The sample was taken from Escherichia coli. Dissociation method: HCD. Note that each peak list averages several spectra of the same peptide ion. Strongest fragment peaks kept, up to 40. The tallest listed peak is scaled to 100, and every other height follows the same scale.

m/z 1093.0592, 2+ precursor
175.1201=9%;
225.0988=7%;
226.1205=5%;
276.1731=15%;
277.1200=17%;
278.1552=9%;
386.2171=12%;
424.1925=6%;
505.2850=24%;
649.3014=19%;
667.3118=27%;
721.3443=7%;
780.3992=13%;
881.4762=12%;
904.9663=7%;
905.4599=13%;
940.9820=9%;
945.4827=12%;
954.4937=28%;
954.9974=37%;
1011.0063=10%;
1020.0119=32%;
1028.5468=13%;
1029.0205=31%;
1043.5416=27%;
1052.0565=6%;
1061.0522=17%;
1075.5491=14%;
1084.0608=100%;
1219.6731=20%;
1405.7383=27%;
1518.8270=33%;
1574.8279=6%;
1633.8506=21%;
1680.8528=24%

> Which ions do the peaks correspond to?
y2 278.1552
y4 505.2850
y10 1219.6731
y12 1405.7383
y13 1518.8270
y14 1633.8506
y15(2+) 881.4762
y17(2+) 1028.5468
b2 277.1200
b3 424.1925
b5 667.3118
b6 780.3992
b14 1680.8528
b15(2+) 904.9663
b16(2+) 954.4937
b17(2+) 1020.0119
b5-H2O 649.3014
b16-H2O(2+) 945.4827
b17-H2O(2+) 1011.0063
parent-H2O(2+) 1084.0608
FK internal 276.1731
b15(2+) 13C 905.4599
b16(2+) 13C 954.9974

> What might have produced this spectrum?
EFFKDLGEKPFRADQVMK, very high